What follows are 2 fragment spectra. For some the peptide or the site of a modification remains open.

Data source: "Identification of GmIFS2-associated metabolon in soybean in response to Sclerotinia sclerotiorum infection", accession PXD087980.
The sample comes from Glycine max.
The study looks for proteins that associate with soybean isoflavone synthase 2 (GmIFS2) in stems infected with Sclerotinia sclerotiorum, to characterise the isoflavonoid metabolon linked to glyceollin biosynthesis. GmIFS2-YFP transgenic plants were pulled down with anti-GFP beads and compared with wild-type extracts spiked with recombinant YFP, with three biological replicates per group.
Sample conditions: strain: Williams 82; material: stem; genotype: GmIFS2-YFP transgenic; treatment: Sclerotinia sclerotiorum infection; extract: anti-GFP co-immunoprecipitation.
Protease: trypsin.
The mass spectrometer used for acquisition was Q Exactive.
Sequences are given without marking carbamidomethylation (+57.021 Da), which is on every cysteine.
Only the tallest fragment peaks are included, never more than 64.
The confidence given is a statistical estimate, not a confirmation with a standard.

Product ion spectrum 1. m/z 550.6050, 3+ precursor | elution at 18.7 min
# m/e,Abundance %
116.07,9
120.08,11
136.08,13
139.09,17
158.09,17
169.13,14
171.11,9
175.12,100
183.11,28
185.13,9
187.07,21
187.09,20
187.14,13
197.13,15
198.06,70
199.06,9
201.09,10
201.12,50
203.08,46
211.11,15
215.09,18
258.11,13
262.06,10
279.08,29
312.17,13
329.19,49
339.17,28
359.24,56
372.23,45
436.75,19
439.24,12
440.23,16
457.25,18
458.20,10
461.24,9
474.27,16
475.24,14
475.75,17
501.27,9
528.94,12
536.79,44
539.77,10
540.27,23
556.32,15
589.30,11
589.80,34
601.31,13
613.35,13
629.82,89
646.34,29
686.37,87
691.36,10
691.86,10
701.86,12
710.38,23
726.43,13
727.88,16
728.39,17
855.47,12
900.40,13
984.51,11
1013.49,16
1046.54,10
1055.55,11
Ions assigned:
- y1-NH3, 158.09
- internal LG, 171.11
- y1, 175.12
- internal IA, 185.13
- internal GE, 187.07
- internal EA, 201.09
- b2-CH4SO, 215.09
- internal GEA, 258.11
- b2, 279.08
- y3, 359.24
- y6^2+, 372.23
- y7^2+, 436.75
- y4, 474.27
- y8^2+, 501.27
- y9^2+, 536.79
- y10^2+, 601.31
- y5-NH3, 613.35
- y11^2+, 629.82
- y12^2+, 686.37
- y6-NH3, 726.43
- y7-NH3, 855.47
- y8-NH3, 984.51
- y9-NH3, 1055.55
Leading candidate: MM[+15.9949]LGEAEEIRDIAR
ID confidence: low, 60%
Not ruled out: M[+15.9949]MLGEAEEIRDIAR (very low, 35%)
The site of the modification is ambiguous.

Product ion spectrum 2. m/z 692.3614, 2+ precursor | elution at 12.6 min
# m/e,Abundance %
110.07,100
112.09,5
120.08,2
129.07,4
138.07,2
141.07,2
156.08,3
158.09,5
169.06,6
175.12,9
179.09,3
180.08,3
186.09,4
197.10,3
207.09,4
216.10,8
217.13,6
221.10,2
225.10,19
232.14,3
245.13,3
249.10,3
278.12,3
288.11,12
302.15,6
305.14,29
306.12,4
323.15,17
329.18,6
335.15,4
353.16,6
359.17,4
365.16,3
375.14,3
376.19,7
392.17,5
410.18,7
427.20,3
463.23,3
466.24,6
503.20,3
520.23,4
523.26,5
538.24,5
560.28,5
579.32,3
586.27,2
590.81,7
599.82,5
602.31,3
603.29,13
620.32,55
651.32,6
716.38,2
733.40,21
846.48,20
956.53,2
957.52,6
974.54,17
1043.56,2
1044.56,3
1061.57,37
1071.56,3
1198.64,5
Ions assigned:
- immonium H, 110.07
- immonium R-NH3, 112.09
- immonium F, 120.08
- a2, 158.09
- b2-NH3, 169.06
- y1, 175.12
- b2, 186.09
- internal HS-CO, 197.10
- internal HS-H2O, 207.09
- internal SQ, 216.10
- internal PF-CO, 217.13
- internal HS, 225.10
- y2, 232.14
- internal PF, 245.13
- y3-NH3, 302.15
- b3-H2O, 305.14
- b3-NH3, 306.12
- b3, 323.15
- internal SQL, 329.18
- internal QHS-H2O, 335.15
- internal QHS, 353.16
- y4-NH3, 359.17
- y4, 376.19
- b4-H2O, 392.17
- b4, 410.18
- internal HSQL, 466.24
- b5-H2O, 520.23
- y5, 523.26
- b5, 538.24
- y11-H2O^2+, 590.81
- y11^2+, 599.82
- y6-H2O, 602.31
- y6-NH3, 603.29
- y6, 620.32
- b6, 651.32
- y7, 733.40
- y8, 846.48
- y9-H2O, 956.53
- y9-NH3, 957.52
- y9, 974.54
- y10-H2O, 1043.56
- y10-NH3, 1044.56
- y10, 1061.57
- y11, 1198.64
Leading candidate: GQHSQLLPFGSGR
ID confidence: medium, 75%